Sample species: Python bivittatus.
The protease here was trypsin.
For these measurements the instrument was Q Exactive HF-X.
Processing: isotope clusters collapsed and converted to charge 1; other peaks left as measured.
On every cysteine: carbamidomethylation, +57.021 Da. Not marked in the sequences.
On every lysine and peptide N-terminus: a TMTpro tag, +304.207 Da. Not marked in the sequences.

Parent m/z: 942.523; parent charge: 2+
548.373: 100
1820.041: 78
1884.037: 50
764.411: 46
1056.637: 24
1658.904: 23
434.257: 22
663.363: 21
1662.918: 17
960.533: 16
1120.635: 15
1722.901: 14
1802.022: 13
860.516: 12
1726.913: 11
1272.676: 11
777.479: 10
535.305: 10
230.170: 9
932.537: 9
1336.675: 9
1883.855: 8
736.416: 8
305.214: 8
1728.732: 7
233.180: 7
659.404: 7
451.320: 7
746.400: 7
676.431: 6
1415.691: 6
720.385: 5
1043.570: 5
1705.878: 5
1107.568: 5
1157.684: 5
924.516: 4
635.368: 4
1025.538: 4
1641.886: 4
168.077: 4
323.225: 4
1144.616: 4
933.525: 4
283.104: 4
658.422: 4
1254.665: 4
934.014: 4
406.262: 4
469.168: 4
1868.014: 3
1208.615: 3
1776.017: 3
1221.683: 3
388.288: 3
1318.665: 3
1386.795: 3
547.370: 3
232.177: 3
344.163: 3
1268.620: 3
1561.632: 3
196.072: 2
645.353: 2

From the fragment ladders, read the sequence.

The precursor, m/z 942.523 with charge state 2+, has neutral mass 1883.031 Da.

The y ladder begins at 19.018 (water plus a proton) and is read from the C-terminus:
y1 451.320: +432.302 = K(+304.21)
y2 548.373: +97.053 = P
y3 676.431: +128.058 = Q
y4 777.479: +101.048 = T
y5 924.516: +147.037 = M(+15.99)
y7 1120.635: +196.119 = a gap that fits P + V (order open)
y8 1221.683: +101.048 = T
Taking the last y ion from MH+ leaves 662.36 = residues not identified by this step

Beginning at a proton (1.007), read the b ions from the N-terminus:
b1 434.257: +433.250 = E with the terminal +304.21
b2 535.305: +101.048 = T
b3 663.363: +128.058 = Q
b4 764.411: +101.048 = T
b6 960.533: +196.122 = a gap that fits P + V (order open)
b7 1107.568: +147.035 = M(+15.99)
b8 1208.615: +101.047 = T
b9 1336.675: +128.060 = Q
What remains between the final b ion and the whole peptide (MH+, less water)? 529.35 = a gap that fits K(+304.21) + P (order open)

Reading, N- to C-terminus: ETQT<gap 196.122>M[+15.9949]TQPK (unresolved stretches are given as masses).

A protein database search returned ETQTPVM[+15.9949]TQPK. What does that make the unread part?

Gap 196.122 -> PV (196.121)
Peptide mass: 1883.032 Da (calculated).

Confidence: 99%
Peak annotations: y2 at 548.37; parent at 1884.04; b4 at 764.41; y7-CH4SO at 1056.64; b1 at 434.26; b3 at 663.36; b6 at 960.53; y7 at 1120.64; y5-CH4SO at 860.52; b9-CH4SO at 1272.68; y4 at 777.48; b2 at 535.31; a6 at 932.54; b9 at 1336.68; a4 at 736.42; whole tag at 305.21; y3-NH3 at 659.40; y1 at 451.32; b4-H2O at 746.40; y3 at 676.43; b7-CH4SO at 1043.57; b7 at 1107.57; y8-CH4SO at 1157.68; y5 at 924.52; a3 at 635.37; b8-CH4SO at 1144.62; parent-H2O^2 at 933.53; y3-H2O at 658.42; parent-NH3^2 at 934.01; a1 at 406.26; b8 at 1208.62; y8 at 1221.68; b9-H2O at 1318.67; y10-CH4SO at 1386.80; PVM[+15.9949] internal at 344.16; b3-H2O at 645.35